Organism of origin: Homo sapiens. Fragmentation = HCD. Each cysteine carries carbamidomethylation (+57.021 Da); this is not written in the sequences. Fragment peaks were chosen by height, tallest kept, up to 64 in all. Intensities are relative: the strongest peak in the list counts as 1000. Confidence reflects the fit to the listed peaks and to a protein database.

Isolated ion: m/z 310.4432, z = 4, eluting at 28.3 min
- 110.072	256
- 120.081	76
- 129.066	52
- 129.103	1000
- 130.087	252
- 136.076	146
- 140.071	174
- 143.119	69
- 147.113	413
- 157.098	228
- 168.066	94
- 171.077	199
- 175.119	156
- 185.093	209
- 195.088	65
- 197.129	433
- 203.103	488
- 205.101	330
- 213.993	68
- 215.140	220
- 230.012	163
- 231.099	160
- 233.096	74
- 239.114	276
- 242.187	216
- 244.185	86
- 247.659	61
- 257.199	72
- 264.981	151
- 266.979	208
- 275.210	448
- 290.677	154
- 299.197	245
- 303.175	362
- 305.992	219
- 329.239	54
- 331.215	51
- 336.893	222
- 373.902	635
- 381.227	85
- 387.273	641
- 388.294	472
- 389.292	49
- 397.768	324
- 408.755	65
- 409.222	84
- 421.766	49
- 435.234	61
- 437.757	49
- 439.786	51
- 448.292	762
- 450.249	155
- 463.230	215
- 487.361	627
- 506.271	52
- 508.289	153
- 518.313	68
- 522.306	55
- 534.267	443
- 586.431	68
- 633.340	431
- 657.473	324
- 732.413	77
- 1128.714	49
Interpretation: TEITHAVVIKK
Probability correct: 0.99
Alternative assignments: none in contention
Molecular formula: C56H99N15O16; Theoretical neutral mass: 1237.7394 Da; Precursor error: +3.4 ppm; Measured neutral mass: 1237.744 Da; Order not fixed by the main ion series: T1-E2
Ions assigned: 129.10 (y1-H2O), 448.29 (y8(2+)), 487.36 (y4), 203.10 (a2), 388.29 (y3), 275.21 (y2), 147.11 (y1), 657.47 (y6), 397.77 (y7(2+)), 110.07 (imm H), 130.09 (y1-NH3), 299.20 (y8(3+)), 336.89 (y9(3+)), 231.10 (b2), 244.19 (y4(2+)), 409.22 (int(THAV)), 257.20 (y2-H2O), 586.43 (y5), 329.24 (y6(2+))